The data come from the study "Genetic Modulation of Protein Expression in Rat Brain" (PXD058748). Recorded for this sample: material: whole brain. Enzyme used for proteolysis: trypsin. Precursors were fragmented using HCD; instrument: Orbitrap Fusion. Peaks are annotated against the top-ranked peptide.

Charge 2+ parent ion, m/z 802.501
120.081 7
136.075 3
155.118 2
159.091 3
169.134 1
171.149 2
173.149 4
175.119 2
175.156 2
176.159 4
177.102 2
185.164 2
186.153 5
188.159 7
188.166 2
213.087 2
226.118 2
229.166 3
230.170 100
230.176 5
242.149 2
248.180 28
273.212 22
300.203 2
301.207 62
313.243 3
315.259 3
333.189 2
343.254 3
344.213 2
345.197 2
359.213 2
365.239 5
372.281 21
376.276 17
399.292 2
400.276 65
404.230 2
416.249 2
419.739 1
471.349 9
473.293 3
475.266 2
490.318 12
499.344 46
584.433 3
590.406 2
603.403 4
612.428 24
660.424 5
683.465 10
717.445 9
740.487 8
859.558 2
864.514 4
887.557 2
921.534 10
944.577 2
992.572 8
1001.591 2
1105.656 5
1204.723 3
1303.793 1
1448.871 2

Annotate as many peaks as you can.
376.28 y1 +K[+229.1629]
490.32 y2 +N
603.40 y3 +L
660.42 y4 +G
717.45 y5 +G
864.51 y6 +F
921.53 y7 +G
992.57 y8 +A
1105.66 y9 +L
1204.72 y10 +V
1303.79 y11 +V
301.21 b1 +[+229.1629]-A
400.28 b2 +V
499.34 b3 +V
612.43 b4 +L
683.47 b5 +A
740.49 b6 +G
887.56 b7 +F
944.58 b8 +G
1001.59 b9 +G
473.29 y2-17
273.21 a1
372.28 a2
471.35 a3
584.43 a4
859.56 a7
242.15 int(LAG)
120.08 Imm-F
230.17 whole tag

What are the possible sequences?
[+229.1629]-AVVLAGFGGLNK[+229.1629] - 99%

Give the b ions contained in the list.
b1, b2, b3, b4, b5, b6, b7, b8 and b9.